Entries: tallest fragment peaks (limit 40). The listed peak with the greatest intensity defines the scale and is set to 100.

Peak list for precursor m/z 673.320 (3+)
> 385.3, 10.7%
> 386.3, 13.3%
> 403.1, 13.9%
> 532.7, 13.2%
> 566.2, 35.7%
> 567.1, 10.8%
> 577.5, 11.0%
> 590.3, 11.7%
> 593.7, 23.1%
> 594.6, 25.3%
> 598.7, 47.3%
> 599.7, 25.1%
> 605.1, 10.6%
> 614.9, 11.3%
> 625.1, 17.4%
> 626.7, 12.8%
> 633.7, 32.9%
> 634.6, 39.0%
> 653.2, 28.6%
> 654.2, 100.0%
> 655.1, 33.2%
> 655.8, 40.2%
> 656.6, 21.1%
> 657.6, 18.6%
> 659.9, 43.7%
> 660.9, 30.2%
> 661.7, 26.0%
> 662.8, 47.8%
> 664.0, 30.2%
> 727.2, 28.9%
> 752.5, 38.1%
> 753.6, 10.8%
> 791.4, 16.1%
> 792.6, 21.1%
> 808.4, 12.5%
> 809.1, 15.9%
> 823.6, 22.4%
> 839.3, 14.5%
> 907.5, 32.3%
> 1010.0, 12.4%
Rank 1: none found

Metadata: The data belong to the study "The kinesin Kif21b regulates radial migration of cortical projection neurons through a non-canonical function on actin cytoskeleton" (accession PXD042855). Sample origin: Mus musculus. Kif21b or control IgG immunoprecipitation from E18 cortex lysate, TCA precipitation, reduction/alkylation, Lys-C/trypsin digestion, C18 desalting; nano-LC C18 90 min gradient, positive DDA top20 CID, injected in triplicate. Conditions of this sample: material: brain cortex; time: embryonic day 18. Digested with trypsin. The mass spectrometer used was Orbitrap Exploris 480, with CID as the fragmentation method. Fragment m/z values are accurate only to about 0.5.